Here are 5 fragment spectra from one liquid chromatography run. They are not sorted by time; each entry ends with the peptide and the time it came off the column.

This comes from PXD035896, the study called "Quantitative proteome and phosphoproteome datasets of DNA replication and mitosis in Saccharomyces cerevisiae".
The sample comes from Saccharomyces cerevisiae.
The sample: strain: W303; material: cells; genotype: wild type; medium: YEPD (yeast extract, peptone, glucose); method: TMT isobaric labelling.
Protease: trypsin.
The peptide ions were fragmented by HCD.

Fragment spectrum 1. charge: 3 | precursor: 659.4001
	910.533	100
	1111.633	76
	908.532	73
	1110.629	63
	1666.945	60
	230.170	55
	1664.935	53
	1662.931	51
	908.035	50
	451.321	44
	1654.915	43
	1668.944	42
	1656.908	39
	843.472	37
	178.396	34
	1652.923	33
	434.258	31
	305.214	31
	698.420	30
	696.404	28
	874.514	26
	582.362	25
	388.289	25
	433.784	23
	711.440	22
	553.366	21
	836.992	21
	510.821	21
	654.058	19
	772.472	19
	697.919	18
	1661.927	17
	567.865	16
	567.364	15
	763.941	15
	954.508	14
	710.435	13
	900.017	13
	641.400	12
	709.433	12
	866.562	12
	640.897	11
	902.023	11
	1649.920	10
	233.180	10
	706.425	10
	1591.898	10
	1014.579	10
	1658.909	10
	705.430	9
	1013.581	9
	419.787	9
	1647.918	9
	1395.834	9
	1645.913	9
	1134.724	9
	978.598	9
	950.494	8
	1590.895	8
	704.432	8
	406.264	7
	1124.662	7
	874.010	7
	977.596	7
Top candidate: (+304.21)-EK(+304.21)PGIFNMK(+304.21) (99%)
Identified fragments:
	910.533	100 "unassigned"
	1111.633	76 "y7 iso1"
	908.532	73 "unassigned"
	1110.629	63 "y7"
	1666.945	60 "unassigned"
	230.170	55 "unassigned"
	1664.935	53 "unassigned"
	1662.931	51 "unassigned"
	908.035	50 "unassigned"
	451.321	44 "y1"
	1654.915	43 "unassigned"
	1668.944	42 "unassigned"
	1656.908	39 "unassigned"
	843.472	37 "y4"
	178.396	34 "unassigned"
	1652.923	33 "unassigned"
	434.258	31 "b1"
	305.214	31 "tag ion"
	698.420	30 "b7 2+ iso1"
	696.404	28 "y3"
	874.514	26 "unassigned"
	582.362	25 "y2"
	388.289	25 "unassigned"
	433.784	23 "b2 2+"
	711.440	22 "unassigned"
	553.366	21 "unassigned"
	836.992	21 "unassigned"
	510.821	21 "b4 2+"
	654.058	19 "unassigned"
	772.472	19 "unassigned"
	697.919	18 "b7 2+"
	1661.927	17 "unassigned"
	567.865	16 "b5 2+ iso1"
	567.364	15 "b5 2+"
	763.941	15 "unassigned"
	954.508	14 "unassigned"
	710.435	13 "unassigned"
	900.017	13 "unassigned"
	641.400	12 "b6 2+ iso1"
	709.433	12 "unassigned"
	866.562	12 "b2"
	640.897	11 "b6 2+"
	902.023	11 "unassigned"
	1649.920	10 "unassigned"
	233.180	10 "unassigned"
	706.425	10 "unassigned"
	1591.898	10 "unassigned"
	1014.579	10 "y6 iso1"
	1658.909	10 "unassigned"
	705.430	9 "unassigned"
	1013.581	9 "y6"
	419.787	9 "unassigned"
	1647.918	9 "unassigned"
	1395.834	9 "unassigned"
	1645.913	9 "unassigned"
	1134.724	9 "unassigned"
	978.598	9 "unassigned"
	950.494	8 "unassigned"
	1590.895	8 "unassigned"
	704.432	8 "unassigned"
	406.264	7 "a1"
	1124.662	7 "unassigned"
	874.010	7 "unassigned"
	977.596	7 "unassigned"
Elution time: 32.7 minutes

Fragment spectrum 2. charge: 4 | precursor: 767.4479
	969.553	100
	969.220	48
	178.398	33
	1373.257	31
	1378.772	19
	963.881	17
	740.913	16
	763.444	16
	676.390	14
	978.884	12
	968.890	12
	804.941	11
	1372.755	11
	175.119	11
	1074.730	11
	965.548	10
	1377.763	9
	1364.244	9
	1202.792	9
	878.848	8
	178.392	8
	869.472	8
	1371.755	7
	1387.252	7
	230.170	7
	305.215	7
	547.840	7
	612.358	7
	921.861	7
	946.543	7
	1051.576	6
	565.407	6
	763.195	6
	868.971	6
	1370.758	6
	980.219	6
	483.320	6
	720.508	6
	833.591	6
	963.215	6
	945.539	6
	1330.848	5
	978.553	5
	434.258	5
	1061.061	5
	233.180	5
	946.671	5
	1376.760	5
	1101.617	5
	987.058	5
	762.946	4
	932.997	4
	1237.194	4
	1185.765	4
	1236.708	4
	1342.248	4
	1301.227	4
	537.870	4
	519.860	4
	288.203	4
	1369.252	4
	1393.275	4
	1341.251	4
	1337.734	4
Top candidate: (+304.21)-EK(+304.21)VEEQEQQQQQIIK(+304.21)IR (99%)
Identified fragments:
	969.553	100 "unassigned"
	969.220	48 "unassigned"
	178.398	33 "unassigned"
	1373.257	31 "unassigned"
	1378.772	19 "unassigned"
	963.881	17 "unassigned"
	740.913	16 "b7 2+"
	763.444	16 "p-NH3 4+ iso1"
	676.390	14 "b6 2+"
	978.884	12 "unassigned"
	968.890	12 "unassigned"
	804.941	11 "b8 2+"
	1372.755	11 "unassigned"
	175.119	11 "y1"
	1074.730	11 "y6"
	965.548	10 "unassigned"
	1377.763	9 "unassigned"
	1364.244	9 "unassigned"
	1202.792	9 "y7"
	878.848	8 "unassigned"
	178.392	8 "unassigned"
	869.472	8 "b9 2+ iso1"
	1371.755	7 "unassigned"
	1387.252	7 "unassigned"
	230.170	7 "unassigned"
	305.215	7 "tag ion"
	547.840	7 "b4 2+"
	612.358	7 "b5 2+"
	921.861	7 "unassigned"
	946.543	7 "unassigned"
	1051.576	6 "y14 2+"
	565.407	6 "unassigned"
	763.195	6 "p-NH3 4+"
	868.971	6 "b9 2+"
	1370.758	6 "unassigned"
	980.219	6 "unassigned"
	483.320	6 "b3 2+"
	720.508	6 "y3"
	833.591	6 "y4"
	963.215	6 "unassigned"
	945.539	6 "unassigned"
	1330.848	5 "y8"
	978.553	5 "y13-NH3 2+"
	434.258	5 "b1"
	1061.061	5 "b12 2+"
	233.180	5 "unassigned"
	946.671	5 "y5"
	1376.760	5 "unassigned"
	1101.617	5 "unassigned"
	987.058	5 "y13 2+"
	762.946	4 "p-H2O 4+"
	932.997	4 "b10 2+"
	1237.194	4 "unassigned"
	1185.765	4 "y7-NH3"
	1236.708	4 "unassigned"
	1342.248	4 "unassigned"
	1301.227	4 "unassigned"
	537.870	4 "y6 2+"
	519.860	4 "unassigned"
	288.203	4 "y2"
	1369.252	4 "unassigned"
	1393.275	4 "unassigned"
	1341.251	4 "unassigned"
	1337.734	4 "unassigned"
Elution time: 19.7 minutes

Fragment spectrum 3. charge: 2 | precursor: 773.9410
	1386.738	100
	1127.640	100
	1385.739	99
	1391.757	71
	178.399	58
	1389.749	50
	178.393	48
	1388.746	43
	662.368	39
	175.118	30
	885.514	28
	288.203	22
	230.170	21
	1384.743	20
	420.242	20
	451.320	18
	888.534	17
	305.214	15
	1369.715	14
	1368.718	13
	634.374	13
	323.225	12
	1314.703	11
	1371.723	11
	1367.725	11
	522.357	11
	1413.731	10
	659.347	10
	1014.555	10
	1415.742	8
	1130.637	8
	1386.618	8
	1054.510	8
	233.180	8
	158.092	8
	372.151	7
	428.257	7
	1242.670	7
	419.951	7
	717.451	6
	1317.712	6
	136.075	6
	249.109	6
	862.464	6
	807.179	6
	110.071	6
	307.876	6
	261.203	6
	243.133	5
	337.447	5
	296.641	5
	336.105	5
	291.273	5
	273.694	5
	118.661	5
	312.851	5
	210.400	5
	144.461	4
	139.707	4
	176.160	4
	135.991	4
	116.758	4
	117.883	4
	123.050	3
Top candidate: (+304.21)-DLEIINQELR (99%)
Identified fragments:
	1386.738	100 "unassigned"
	1127.640	100 "y9"
	1385.739	99 "unassigned"
	1391.757	71 "unassigned"
	178.399	58 "unassigned"
	1389.749	50 "unassigned"
	178.393	48 "unassigned"
	1388.746	43 "unassigned"
	662.368	39 "b3"
	175.118	30 "y1"
	885.514	28 "y7"
	288.203	22 "y2"
	230.170	21 "unassigned"
	1384.743	20 "unassigned"
	420.242	20 "b1"
	451.320	18 "unassigned"
	888.534	17 "b5"
	305.214	15 "tag ion"
	1369.715	14 "unassigned"
	1368.718	13 "unassigned"
	634.374	13 "a3"
	323.225	12 "unassigned"
	1314.703	11 "unassigned"
	1371.723	11 "unassigned"
	1367.725	11 "unassigned"
	522.357	11 "unassigned"
	1413.731	10 "unassigned"
	659.347	10 "y5"
	1014.555	10 "y8"
	1415.742	8 "unassigned"
	1130.637	8 "b7"
	1386.618	8 "unassigned"
	1054.510	8 "unassigned"
	233.180	8 "unassigned"
	158.092	8 "y1-NH3"
	372.151	7 "int NQE"
	428.257	7 "unassigned"
	1242.670	7 "unassigned"
	419.951	7 "unassigned"
	717.451	6 "unassigned"
	1317.712	6 "unassigned"
	136.075	6 "unassigned"
	249.109	6 "unassigned"
	862.464	6 "unassigned"
	807.179	6 "unassigned"
	110.071	6 "unassigned"
	307.876	6 "unassigned"
	261.203	6 "unassigned"
	243.133	5 "unassigned"
	337.447	5 "unassigned"
	296.641	5 "unassigned"
	336.105	5 "unassigned"
	291.273	5 "unassigned"
	273.694	5 "unassigned"
	118.661	5 "unassigned"
	312.851	5 "unassigned"
	210.400	5 "unassigned"
	144.461	4 "unassigned"
	139.707	4 "unassigned"
	176.160	4 "unassigned"
	135.991	4 "unassigned"
	116.758	4 "unassigned"
	117.883	4 "unassigned"
	123.050	3 "unassigned"
Elution time: 39.9 minutes

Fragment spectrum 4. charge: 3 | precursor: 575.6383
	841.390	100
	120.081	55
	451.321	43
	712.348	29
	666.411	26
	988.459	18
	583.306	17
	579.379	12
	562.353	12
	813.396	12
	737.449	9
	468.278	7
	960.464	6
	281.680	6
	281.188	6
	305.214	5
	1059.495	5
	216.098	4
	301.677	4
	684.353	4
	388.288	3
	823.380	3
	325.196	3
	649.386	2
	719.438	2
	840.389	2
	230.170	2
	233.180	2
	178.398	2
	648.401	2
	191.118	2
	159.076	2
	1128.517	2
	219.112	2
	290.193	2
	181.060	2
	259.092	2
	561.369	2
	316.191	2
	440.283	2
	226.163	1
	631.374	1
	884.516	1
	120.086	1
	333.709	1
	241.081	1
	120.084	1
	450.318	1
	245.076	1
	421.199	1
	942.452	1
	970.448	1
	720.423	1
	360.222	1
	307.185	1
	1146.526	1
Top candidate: (+304.21)-YDEEFASQK(+304.21) (99%)
Identified fragments:
	841.390	100 "b4"
	120.081	55 "Imm-F"
	451.321	43 "y1"
	712.348	29 "b3"
	666.411	26 "y3"
	988.459	18 "b5"
	583.306	17 "b2"
	579.379	12 "y2"
	562.353	12 "y2-NH3"
	813.396	12 "a4"
	737.449	9 "y4"
	468.278	7 "b1"
	960.464	6 "a5"
	281.680	6 "y2-NH3 2+"
	281.188	6 "unassigned"
	305.214	5 "tag ion"
	1059.495	5 "b6"
	216.098	4 "int SQ"
	301.677	4 "unassigned"
	684.353	4 "a3"
	388.288	3 "unassigned"
	823.380	3 "b4-H2O"
	325.196	3 "y3-NH3 2+"
	649.386	2 "y3-NH3"
	719.438	2 "y4-H2O"
	840.389	2 "unassigned"
	230.170	2 "unassigned"
	233.180	2 "unassigned"
	178.398	2 "unassigned"
	648.401	2 "y3-H2O"
	191.118	2 "int FA-CO"
	159.076	2 "int AS"
	1128.517	2 "b7-H2O"
	219.112	2 "int FA"
	290.193	2 "y2 2+"
	181.060	2 "unassigned"
	259.092	2 "int EE"
	561.369	2 "y2-H2O"
	316.191	2 "unassigned"
	440.283	2 "a1"
	226.163	1 "y1 2+"
	631.374	1 "unassigned"
	884.516	1 "y5"
	120.086	1 "unassigned"
	333.709	1 "y3 2+"
	241.081	1 "int EE-H2O"
	120.084	1 "unassigned"
	450.318	1 "unassigned"
	245.076	1 "int DE"
	421.199	1 "unassigned"
	942.452	1 "unassigned"
	970.448	1 "b5-H2O"
	720.423	1 "y4-NH3"
	360.222	1 "y4-H2O 2+"
	307.185	1 "unassigned"
	1146.526	1 "b7"
Elution time: 16.0 minutes

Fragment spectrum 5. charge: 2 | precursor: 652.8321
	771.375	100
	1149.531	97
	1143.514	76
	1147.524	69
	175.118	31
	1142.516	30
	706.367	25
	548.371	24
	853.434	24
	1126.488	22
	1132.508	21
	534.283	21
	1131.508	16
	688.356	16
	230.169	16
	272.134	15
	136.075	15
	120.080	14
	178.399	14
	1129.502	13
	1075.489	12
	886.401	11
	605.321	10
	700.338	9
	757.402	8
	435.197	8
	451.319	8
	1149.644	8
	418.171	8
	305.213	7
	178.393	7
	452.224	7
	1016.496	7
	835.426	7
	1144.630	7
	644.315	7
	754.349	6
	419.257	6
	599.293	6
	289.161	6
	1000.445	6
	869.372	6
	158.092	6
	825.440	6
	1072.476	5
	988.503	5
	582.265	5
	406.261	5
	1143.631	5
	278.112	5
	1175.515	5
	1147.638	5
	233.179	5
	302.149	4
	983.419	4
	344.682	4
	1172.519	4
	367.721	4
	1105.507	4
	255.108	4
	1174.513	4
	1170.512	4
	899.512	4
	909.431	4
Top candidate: (+304.21)-NDATFYNR (99%)
Identified fragments:
	771.375	100 "y6"
	1149.531	97 "unassigned"
	1143.514	76 "unassigned"
	1147.524	69 "unassigned"
	175.118	31 "y1"
	1142.516	30 "unassigned"
	706.367	25 "b4"
	548.371	24 "unassigned"
	853.434	24 "b5"
	1126.488	22 "unassigned"
	1132.508	21 "unassigned"
	534.283	21 "b2"
	1131.508	16 "unassigned"
	688.356	16 "b4-H2O"
	230.169	16 "unassigned"
	272.134	15 "y2-NH3"
	136.075	15 "Imm-Y"
	120.080	14 "Imm-F"
	178.399	14 "unassigned"
	1129.502	13 "unassigned"
	1075.489	12 "unassigned"
	886.401	11 "y7"
	605.321	10 "b3"
	700.338	9 "y5"
	757.402	8 "unassigned"
	435.197	8 "y3-NH3"
	451.319	8 "unassigned"
	1149.644	8 "unassigned"
	418.171	8 "unassigned"
	305.213	7 "tag ion"
	178.393	7 "unassigned"
	452.224	7 "y3"
	1016.496	7 "b6"
	835.426	7 "b5-H2O"
	1144.630	7 "unassigned"
	644.315	7 "p-NH3 2+"
	754.349	6 "y6-NH3"
	419.257	6 "b1"
	599.293	6 "y4"
	289.161	6 "y2"
	1000.445	6 "unassigned"
	869.372	6 "y7-NH3"
	158.092	6 "y1-NH3"
	825.440	6 "a5"
	1072.476	5 "unassigned"
	988.503	5 "a6"
	582.265	5 "y4-NH3"
	406.261	5 "unassigned"
	1143.631	5 "unassigned"
	278.112	5 "unassigned"
	1175.515	5 "unassigned"
	1147.638	5 "unassigned"
	233.179	5 "unassigned"
	302.149	4 "unassigned"
	983.419	4 "unassigned"
	344.682	4 "unassigned"
	1172.519	4 "unassigned"
	367.721	4 "unassigned"
	1105.507	4 "unassigned"
	255.108	4 "unassigned"
	1174.513	4 "unassigned"
	1170.512	4 "unassigned"
	899.512	4 "unassigned"
	909.431	4 "unassigned"
Elution time: 9.6 minutes